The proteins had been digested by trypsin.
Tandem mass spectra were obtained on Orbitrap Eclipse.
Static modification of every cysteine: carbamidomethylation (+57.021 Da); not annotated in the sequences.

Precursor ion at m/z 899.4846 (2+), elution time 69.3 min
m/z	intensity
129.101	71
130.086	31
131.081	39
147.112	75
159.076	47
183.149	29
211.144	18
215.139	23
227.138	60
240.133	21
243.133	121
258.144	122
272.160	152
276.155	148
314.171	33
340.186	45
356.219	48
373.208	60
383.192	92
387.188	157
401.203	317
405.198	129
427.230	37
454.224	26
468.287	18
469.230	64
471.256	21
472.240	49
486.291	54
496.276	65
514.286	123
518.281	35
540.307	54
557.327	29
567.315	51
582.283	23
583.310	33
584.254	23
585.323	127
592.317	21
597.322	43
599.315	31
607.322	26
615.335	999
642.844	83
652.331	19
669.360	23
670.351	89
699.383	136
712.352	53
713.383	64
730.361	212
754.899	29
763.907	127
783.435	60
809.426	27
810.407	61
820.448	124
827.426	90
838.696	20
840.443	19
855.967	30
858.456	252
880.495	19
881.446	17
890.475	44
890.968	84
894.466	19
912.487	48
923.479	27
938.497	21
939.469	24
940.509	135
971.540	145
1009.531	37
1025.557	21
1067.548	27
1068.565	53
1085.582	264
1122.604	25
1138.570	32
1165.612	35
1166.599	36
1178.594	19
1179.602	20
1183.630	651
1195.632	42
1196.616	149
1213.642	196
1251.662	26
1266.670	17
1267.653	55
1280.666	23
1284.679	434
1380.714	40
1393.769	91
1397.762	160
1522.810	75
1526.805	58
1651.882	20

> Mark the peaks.
y1 = 147.112; y2 = 276.155; y3 = 405.198; y4 = 518.281; y5 = 615.335; y6 = 730.361; y7 = 858.456; y8 = 971.540; y9 = 1085.582; y10 = 1213.642; y10++ = 607.322; y11 = 1284.679; y11++ = 642.844; y12 = 1397.762; y12++ = 699.383; y13 = 1526.805; y13++ = 763.907; y14++ = 820.448; y15++ = 855.967; b2 = 159.076; b3 = 272.160; b4 = 401.203; b5 = 514.286; b6 = 585.323; b7 = 713.383; b8 = 827.426; b9 = 940.509; b11 = 1183.630; b11++ = 592.317; b13 = 1393.769; b14 = 1522.810; y1-H2O = 129.101; y1-NH3 = 130.086; y2-H2O = 258.144; y3-H2O = 387.188; y5-H2O = 597.322; y6-H2O = 712.352; y7-H2O = 840.443; y9-NH3 = 1068.565; y10-H2O = 1195.632; y10-NH3 = 1196.616; y11-H2O = 1266.670; y11-NH3 = 1267.653; y13-H2O++ = 754.899; b4-H2O = 383.192; b5-H2O = 496.276; b6-H2O = 567.315; b9-NH3 = 923.479; b11-H2O = 1165.612; b11-NH3 = 1166.599; b11-H2O++ = 583.310; a2 = 131.081; a4 = 373.208; a5 = 486.291; a6 = 557.327; precursor-H2O++ = 890.475; precursor-NH3++ = 890.968; internal PI-CO = 183.149; internal PI = 211.144; internal LE-CO = 215.139; internal LE = 243.133; internal ALE = 314.171; internal PIE = 340.186; internal LEL = 356.219; internal LAQN = 427.230; internal PIEE = 469.230; internal NIKD = 471.256

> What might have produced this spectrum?
SALELAQNIKDPIEEK
Certainty: 99%

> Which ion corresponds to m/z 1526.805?
m/z 1526.805 corresponds to y13, i.e. the last 13 residues (ELAQNIKDPIEEK), charge 1+.